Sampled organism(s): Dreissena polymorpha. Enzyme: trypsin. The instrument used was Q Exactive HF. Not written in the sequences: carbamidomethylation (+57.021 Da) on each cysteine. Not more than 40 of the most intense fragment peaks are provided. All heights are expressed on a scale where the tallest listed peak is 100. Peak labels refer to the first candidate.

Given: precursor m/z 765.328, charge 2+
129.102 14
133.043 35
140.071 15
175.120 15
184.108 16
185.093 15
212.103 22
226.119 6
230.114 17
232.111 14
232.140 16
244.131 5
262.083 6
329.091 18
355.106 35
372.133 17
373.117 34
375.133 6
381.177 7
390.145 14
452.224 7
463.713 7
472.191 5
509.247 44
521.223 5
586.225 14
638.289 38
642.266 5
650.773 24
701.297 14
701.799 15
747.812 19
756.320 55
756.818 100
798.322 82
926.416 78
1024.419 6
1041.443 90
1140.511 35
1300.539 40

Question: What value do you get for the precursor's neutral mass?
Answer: The neutral mass is 1528.641 Da, from (m/z − 1.00728) × 2.

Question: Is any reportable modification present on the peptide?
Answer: No, nothing to report.

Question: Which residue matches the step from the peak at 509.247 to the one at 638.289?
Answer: Gap: 129.042 | Match: glutamate (E) | Residue mass: 129.043

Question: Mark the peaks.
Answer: y1 = 175.120, y2 = 232.140, y4 = 452.224, y5 = 509.247, y6 = 638.289, y7 = 798.322, y8 = 926.416, y8^2 = 463.713, y9 = 1041.443, y9^2 = 521.223, y10 = 1140.511, y11 = 1300.539, y11^2 = 650.773, y12^2 = 701.297, b2 = 230.114, b3 = 390.145, y9-17 = 1024.419, y11-17^2 = 642.266, b2-18 = 212.103, b3-18 = 372.133, b3-17 = 373.117, b4-17 = 472.191, b5-18 = 586.225, parent-18^2 = 756.320, parent-17^2 = 756.818, int DK = 244.131, int TC = 262.083, int CVD = 375.133, imm. C(cam) = 133.043, y12^2 isotope = 701.799

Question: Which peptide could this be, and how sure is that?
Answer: {"QTCVDKCEGGYGR": "99%"}

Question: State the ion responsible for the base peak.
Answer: What appears at m/z 756.818 is parent-17^2, namely the whole peptide after loss of ammonia.

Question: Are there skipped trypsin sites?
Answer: The enzyme failed to cut after K6, giving a count of 1.

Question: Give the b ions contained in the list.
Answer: b2 and b3.

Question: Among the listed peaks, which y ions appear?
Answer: y1, y2, y4, y5, y6, y7, y8, y9, y10, y11 and y12.